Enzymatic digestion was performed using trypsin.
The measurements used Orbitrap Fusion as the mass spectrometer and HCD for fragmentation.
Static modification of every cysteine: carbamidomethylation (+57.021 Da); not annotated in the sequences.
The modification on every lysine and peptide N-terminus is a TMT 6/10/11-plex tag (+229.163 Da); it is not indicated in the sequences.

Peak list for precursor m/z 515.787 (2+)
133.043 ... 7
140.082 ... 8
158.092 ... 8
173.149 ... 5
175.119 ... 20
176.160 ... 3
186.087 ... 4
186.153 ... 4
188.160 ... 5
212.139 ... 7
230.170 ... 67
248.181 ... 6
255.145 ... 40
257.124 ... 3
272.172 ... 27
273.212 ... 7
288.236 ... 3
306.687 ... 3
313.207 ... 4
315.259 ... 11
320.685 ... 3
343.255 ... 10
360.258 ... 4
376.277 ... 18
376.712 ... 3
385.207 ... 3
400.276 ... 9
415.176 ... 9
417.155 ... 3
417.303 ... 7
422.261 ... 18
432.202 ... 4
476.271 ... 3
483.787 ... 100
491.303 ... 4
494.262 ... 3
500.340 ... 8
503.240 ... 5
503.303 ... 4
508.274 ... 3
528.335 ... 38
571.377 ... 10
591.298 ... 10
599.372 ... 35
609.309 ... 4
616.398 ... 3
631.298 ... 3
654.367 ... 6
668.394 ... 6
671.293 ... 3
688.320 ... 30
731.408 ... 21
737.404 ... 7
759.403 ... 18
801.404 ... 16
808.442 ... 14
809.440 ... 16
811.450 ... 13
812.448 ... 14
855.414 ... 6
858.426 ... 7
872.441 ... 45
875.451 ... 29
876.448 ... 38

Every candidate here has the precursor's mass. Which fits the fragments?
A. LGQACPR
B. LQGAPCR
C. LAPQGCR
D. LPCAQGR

It is A, LGQACPR.

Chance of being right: 0.99
Fragment annotation:
133.043 immonium C(cam)
158.092 y(1)-NH3+
175.119 y(1)+
230.170 cleaved tag
255.145 y(2)-NH3+
257.124 GQA internal
272.172 y(2)+
315.259 a(1)+
343.255 b(1)+
400.276 b(2)+
415.176 y(3)-NH3+
417.155 GQAC internal
432.202 y(3)+
500.340 a(3)+
503.240 y(4)+
528.335 b(3)+
571.377 a(4)+
599.372 b(4)+
631.298 y(5)+
671.293 y(6)-NH3+
688.320 y(6)+
731.408 a(5)+
759.403 b(5)+